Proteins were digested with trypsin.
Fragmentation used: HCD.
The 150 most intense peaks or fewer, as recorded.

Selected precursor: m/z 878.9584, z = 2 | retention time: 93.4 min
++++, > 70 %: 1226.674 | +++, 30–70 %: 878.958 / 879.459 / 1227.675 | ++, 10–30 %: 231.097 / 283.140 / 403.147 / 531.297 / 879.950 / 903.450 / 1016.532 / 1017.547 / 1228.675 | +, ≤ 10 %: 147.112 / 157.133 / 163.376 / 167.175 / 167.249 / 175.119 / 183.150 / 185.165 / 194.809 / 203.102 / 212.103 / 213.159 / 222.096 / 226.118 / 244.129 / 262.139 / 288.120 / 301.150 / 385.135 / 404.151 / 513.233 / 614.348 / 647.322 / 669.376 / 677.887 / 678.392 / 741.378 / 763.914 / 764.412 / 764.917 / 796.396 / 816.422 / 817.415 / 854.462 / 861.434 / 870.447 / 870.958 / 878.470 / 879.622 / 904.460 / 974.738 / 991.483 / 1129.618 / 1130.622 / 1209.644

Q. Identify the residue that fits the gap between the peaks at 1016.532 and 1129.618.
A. The two peaks differ by 113.086; this matches leucine or isoleucine (L/I), residue mass 113.084.

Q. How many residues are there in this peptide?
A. The peptide is 16 residues long.

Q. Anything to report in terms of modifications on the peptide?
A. Negative.

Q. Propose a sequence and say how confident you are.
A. TEGDKPILSGIDNLER
Estimated probability: 0.99

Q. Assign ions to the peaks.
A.
* 175.119 = y1 +R
* 816.422 = y7
* 903.450 = y8 +S
* 1016.532 = y9 +L
* 1129.618 = y10 +I
* 1226.674 = y11 +P
* 677.887 = y12++ +K
* 763.914 = y14++ +GD
* 231.097 = b2 +TE
* 288.120 = b3 +G
* 403.147 = b4 +D
* 741.378 = b7 +KPI
* 854.462 = b8 +L
* 1209.644 = y11-NH3
* 669.376 = y12-NH3++
* 385.135 = b4-H2O
* 513.233 = b5-H2O
* 203.102 = a2
* 870.447 = precursor-NH3++
* 878.958 = precursor++
* 244.129 = internal DK
* 301.150 = internal GDK
* 404.151 = b4 M+1
* 678.392 = y12++ M+1
* 764.412 = y14++ M+1
* 764.917 = y14++ M+2
* 879.459 = precursor++ M+1
* 904.460 = y8 M+1
* 1130.622 = y10 M+1
* 1227.675 = y11 M+1
* 1228.675 = y11 M+2